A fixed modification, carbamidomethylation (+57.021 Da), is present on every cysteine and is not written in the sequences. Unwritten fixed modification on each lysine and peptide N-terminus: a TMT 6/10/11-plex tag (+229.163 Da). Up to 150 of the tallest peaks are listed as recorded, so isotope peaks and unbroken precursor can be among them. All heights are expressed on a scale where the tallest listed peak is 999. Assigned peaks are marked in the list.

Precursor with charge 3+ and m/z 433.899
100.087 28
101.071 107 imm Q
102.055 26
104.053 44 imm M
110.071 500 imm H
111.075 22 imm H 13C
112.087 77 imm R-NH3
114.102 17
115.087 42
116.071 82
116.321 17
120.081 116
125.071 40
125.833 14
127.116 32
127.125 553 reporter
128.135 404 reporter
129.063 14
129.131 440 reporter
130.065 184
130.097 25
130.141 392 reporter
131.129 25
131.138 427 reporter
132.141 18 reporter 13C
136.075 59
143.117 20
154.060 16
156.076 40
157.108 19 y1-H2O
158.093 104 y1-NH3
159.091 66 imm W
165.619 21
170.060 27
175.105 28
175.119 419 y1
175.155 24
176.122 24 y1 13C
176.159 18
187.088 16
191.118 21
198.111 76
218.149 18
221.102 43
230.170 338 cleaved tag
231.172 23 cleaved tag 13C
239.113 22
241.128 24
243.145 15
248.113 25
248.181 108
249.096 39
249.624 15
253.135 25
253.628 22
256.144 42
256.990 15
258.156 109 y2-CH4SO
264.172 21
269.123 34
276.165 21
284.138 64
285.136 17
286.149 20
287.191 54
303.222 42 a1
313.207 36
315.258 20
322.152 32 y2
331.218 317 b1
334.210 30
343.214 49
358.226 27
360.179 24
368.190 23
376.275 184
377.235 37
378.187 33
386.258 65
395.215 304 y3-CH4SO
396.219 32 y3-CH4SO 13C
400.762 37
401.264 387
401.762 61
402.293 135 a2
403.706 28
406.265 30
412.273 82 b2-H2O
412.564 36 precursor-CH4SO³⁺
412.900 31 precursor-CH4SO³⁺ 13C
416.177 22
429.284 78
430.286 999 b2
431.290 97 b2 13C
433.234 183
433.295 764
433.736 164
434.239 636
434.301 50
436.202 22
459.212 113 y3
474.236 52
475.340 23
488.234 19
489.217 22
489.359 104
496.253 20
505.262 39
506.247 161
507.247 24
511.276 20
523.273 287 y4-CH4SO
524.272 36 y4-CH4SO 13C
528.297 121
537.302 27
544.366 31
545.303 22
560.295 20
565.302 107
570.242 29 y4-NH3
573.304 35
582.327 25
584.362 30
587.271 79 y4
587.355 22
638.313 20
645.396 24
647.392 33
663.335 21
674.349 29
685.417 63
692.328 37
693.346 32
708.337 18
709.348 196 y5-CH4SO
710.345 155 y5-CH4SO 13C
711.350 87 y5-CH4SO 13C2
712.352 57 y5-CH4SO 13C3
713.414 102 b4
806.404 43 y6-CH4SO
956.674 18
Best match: TVPWQHM[Oxidation]R
Confidence in the match: high, 99%
PTMs: oxidation on M7 | Monoisotopic mass: 1298.6757 Da | Protein match: AT-hook containing transcription factor 1 (AHCTF1, A0A8V0Y5R2) | Residues: 838-845 | Precursor neutral mass: 1298.675 Da | Order taken from the database: P3-W4

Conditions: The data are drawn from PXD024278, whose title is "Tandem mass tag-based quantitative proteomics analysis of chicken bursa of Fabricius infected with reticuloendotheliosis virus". Sample organism: Gallus gallus. Recorded for this sample: strain: specific-pathogen-free chicken; material: bursa of Fabricius; fraction: 5. Protease used: trypsin. Note that the data were acquired on Q Exactive Plus with HCD fragmentation.